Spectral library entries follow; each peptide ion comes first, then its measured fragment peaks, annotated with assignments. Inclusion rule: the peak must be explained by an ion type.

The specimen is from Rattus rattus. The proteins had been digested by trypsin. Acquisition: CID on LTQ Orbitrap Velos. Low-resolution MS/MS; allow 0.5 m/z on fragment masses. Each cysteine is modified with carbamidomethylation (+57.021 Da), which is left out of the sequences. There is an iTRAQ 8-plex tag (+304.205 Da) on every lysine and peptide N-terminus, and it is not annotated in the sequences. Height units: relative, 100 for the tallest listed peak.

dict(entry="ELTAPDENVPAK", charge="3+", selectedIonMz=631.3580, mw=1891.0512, msms={310.36: (36, "y3²⁺"), 451.40: (55, "y1"), 452.35: (7, "y1+i"), 522.39: (13, "y2"), 523.38: (2, "y2+i"), 547.36: (10, "b2"), 587.77: (15, "b8²⁺ or y8²⁺"), 601.44: (6, "y3-H2O"), 637.52: (100, "b9²⁺"), 648.50: (9, "b3"), 649.45: (3, "b3+i"), 718.65: (4, "y4"), 719.49: (53, "b4"), 720.48: (13, "b4+i"), 931.54: (3, "b6"), 1060.60: (5, "b7"), 1061.60: (2, "b7+i"), 1174.62: (15, "b8"), 1175.62: (7, "b8+i"), 1273.64: (20, "b9"), 1274.62: (10, "b9+i")})
How sure: 0.99